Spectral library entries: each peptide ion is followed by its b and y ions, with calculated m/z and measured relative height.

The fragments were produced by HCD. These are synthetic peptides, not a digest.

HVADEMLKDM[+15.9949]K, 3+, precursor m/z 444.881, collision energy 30
147.113 19 y1
237.135 79 b2
269.139 4 y4^2
276.624 2 b5^2
294.148 80 y2
308.172 7 b3
325.681 6 y5^2
409.175 31 y3
423.199 64 b4
455.722 13 y7^2
513.236 7 y8^2
520.247 81 b9^2
537.270 46 y4
548.754 29 y9^2
552.241 100 b5
598.289 14 y10^2
650.354 36 y5
683.282 51 b6
781.395 9 y6
796.366 21 b7
910.437 2 y7
1025.464 5 y8

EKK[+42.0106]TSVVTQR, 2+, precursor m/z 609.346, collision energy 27
175.119 11 y1
258.145 8 b2
303.178 7 y2
404.225 25 y3
428.250 44 b3
480.777 14 y8^2
503.294 31 y4
529.298 8 b4
544.825 25 y9^2
602.362 16 y5
689.394 50 y6
790.442 100 y7
814.467 9 b7
960.547 86 y8

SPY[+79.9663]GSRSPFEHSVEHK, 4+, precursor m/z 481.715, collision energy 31
147.113 61 y1
185.092 16 b2
284.172 32 y2
300.161 9 y5^2
364.642 6 b6^2
368.690 7 y6^2
413.214 8 y3
442.515 32 b11^3
499.580 6 y13^3
512.283 12 y4
530.218 16 b9^2
555.272 6 y9^2
580.589 34 y14^3
593.249 13 b15^3
594.740 35 b10^2
599.315 38 y5
612.940 100 y15^3
663.269 29 b11^2
736.374 14 y6
815.308 5 b7
820.841 6 b14^2

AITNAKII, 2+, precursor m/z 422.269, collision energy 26
132.102 20 y1
185.128 47 b2
245.186 6 y2
286.176 6 b3
330.208 11 y6^2
373.281 10 y3
386.750 4 y7^2
400.219 2 b4
444.318 13 y4
471.256 7 b5
558.361 17 y5
599.351 6 b6
659.409 100 y6
712.435 15 b7
772.493 2 y7

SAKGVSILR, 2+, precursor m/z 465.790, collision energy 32
159.076 6 b2
175.119 13 y1
287.171 1 b3
288.203 2 y2
344.193 6 b4
386.756 35 y7^2
401.287 2 y3
422.274 5 y8^2
443.261 3 b5
488.319 22 y4
530.293 1 b6
587.388 11 y5
644.409 100 y6
772.504 18 y7

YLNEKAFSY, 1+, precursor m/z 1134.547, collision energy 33
269.113 6 y2
277.155 52 b2
391.198 66 b3
416.182 2 y3
487.219 2 y4
520.240 43 b4
615.314 34 y5
648.335 18 b5
719.372 100 b6
744.356 6 y6
858.399 6 y7
866.441 24 b7
953.473 7 b8
971.483 4 y8

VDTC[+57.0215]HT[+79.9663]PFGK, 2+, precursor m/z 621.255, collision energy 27
147.113 27 y1
204.134 45 y2
215.103 25 b2
316.150 9 b3
448.255 64 y4
514.207 100 y8^2
571.720 48 y9^2
766.328 21 y6
794.254 20 b6
1027.407 15 y8
1038.375 21 b8
1095.396 10 b9
1142.434 11 y9

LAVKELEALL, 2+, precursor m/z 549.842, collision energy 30
132.102 40 y1
185.128 24 b2
245.186 29 y2
284.197 3 b3
316.223 2 y3
392.234 9 b7^2
412.292 2 b4
427.753 14 b8^2
541.334 5 b5
654.419 8 b6
783.461 27 b7
815.487 4 y7
854.498 100 b8
914.556 6 y8
967.582 20 b9
985.593 2 y9

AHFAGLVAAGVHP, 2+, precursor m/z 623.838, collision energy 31
116.071 5 y1
209.103 100 b2
253.130 23 y2
356.172 48 b3
384.214 2 b8^2
409.219 7 y4
419.732 2 b9^2
427.209 8 b4
448.243 1 b10^2
480.257 6 y5
484.230 6 b5
551.294 9 y6
566.307 8 b12^2
588.320 11 y12^2
597.314 10 b6
650.362 7 y7
696.383 7 b7
763.446 4 y8
767.420 5 b8
820.468 13 y9
838.457 3 b9
891.505 22 y10
895.478 13 b10
994.547 11 b11
1038.573 34 y11

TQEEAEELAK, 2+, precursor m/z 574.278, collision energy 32
147.113 9 y1
218.150 13 y2
230.114 68 b2
331.234 12 y3
359.156 10 b3
460.277 12 y4
488.199 2 b4
523.754 2 y9^2
589.319 12 y5
660.356 27 y6
789.399 30 y7
918.441 100 y8
1046.500 2 y9

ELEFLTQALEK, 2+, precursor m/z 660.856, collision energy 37
147.113 23 y1
243.134 63 b2
276.155 28 y2
372.177 21 b3
389.239 35 y3
401.737 1 y7^2
460.277 54 y4
519.245 4 b4
588.335 22 y5
689.383 100 y6
802.467 53 y7
949.535 37 y8
1078.578 19 y9

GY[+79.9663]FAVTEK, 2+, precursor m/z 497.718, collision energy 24
147.113 15 y1
276.155 11 y2
301.058 89 b2
347.692 2 y6^2
377.203 70 y3
448.127 40 b3
469.207 3 y7^2
476.271 35 y4
519.164 42 b4
547.309 52 y5
618.232 16 b5
694.377 100 y6
719.280 4 b6
848.323 2 b7

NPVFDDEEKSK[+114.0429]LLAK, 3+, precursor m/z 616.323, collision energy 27
147.113 7 y1
212.103 10 b2
218.150 10 y2
311.171 15 b3
331.234 4 y3
387.248 2 y6^2
444.318 4 y4
451.295 4 y7^2
458.240 2 b4
515.816 8 y8^2
573.267 2 b5
580.338 9 y9^2
637.851 32 y10^2
695.365 44 y11^2
768.899 100 y12^2
773.488 12 y6
818.433 39 y13^2
866.959 11 y14^2
901.583 3 y7
1030.625 2 y8

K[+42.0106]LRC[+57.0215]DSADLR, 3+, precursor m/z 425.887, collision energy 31
175.119 17 y1
220.653 2 b3^2
288.203 100 y2
300.668 2 b4^2
358.181 16 b5^2
401.697 7 b6^2
403.230 21 y3
437.216 2 b7^2
440.298 4 b3
474.267 14 y4
496.733 15 y8^2
553.275 23 y9^2
561.299 14 y5
600.329 4 b4
676.326 2 y6
715.356 12 b5
802.388 8 b6
836.357 4 y7